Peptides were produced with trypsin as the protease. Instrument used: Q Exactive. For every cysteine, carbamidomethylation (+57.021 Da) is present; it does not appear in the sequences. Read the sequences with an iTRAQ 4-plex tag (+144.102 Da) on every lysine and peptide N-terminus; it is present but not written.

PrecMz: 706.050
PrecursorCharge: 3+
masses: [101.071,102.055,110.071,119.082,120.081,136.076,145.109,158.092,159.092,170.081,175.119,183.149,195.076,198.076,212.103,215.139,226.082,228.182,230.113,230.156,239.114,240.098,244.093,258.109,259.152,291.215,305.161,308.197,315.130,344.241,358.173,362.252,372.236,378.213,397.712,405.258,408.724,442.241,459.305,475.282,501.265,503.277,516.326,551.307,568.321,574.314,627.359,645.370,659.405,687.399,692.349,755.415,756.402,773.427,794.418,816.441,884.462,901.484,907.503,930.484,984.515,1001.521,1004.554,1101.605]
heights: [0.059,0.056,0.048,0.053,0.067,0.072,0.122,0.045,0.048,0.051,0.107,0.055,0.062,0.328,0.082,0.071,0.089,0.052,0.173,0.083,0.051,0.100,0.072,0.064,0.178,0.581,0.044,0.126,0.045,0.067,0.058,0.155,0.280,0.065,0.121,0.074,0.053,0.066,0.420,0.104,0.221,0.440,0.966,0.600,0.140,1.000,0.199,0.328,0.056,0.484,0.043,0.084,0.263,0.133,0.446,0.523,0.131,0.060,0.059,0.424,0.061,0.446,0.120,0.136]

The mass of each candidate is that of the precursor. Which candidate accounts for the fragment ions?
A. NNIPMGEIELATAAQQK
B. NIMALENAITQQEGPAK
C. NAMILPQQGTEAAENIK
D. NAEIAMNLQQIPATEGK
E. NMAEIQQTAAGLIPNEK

B, NIMALENAITQQEGPAK. Matched b and y fragment ions: 2 for A, 16 for B, 4 for C, 3 for D and 2 for E.

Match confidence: very strong
Assignments:
101.071: immonium Q
102.055: immonium E
145.109: intact tag
212.103: internal TQ-18
215.139: internal IT
226.082: internal EN-18
230.113: internal TQ
230.156: y3^2
240.098: internal QE-18
244.093: internal EN
258.109: internal QE
259.152: b1
291.215: y1
315.130: internal ENA
344.241: a2
358.173: internal TQQ
362.252: y2
372.236: b2
378.213: y6-18^2
442.241: y7-18^2
459.305: y3
475.282: a3
503.277: b3
516.326: y4
574.314: b4
627.359: y5-18
645.370: y5
659.405: a5
687.399: b5
755.415: y6-18
756.402: y6-17
773.427: y6
816.441: b6
884.462: y7-17
901.484: y7
930.484: b7
984.515: y8-18
1001.521: b8